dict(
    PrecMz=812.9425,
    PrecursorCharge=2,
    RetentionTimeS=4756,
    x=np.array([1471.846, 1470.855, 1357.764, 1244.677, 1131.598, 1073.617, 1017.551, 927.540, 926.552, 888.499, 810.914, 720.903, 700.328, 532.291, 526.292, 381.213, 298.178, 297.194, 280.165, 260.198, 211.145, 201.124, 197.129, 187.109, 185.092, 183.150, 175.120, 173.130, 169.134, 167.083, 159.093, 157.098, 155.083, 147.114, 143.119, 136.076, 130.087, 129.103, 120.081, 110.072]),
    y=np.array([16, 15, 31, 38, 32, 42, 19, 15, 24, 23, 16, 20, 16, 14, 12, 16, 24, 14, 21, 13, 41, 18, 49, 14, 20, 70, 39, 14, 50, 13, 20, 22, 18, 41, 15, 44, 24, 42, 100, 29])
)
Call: PSPVLNEGELESLLK
Posterior probability: 0.99
Calculated monoisotopic mass: 1623.8720 Da | Precursor mass error: -0.9 ppm | Bond coverage: 7 of 14 | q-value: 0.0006 | Residues whose order the peaks leave open: P1-S2, P3-V4, G8-L13
Interpreted peaks: y1-H2O (129.103) | y1-NH3 (130.087) | y1 (147.114) | a2 (157.098) | b2-H2O (167.083) | b2 (185.092) | y2 (260.198) | b4 (381.213) | y13²⁺ (720.903) | y8 (888.499) | y9 (1017.551) | y10 (1131.598) | y11 (1244.677)

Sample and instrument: Protease used: trypsin. Peptides were fragmented with HCD.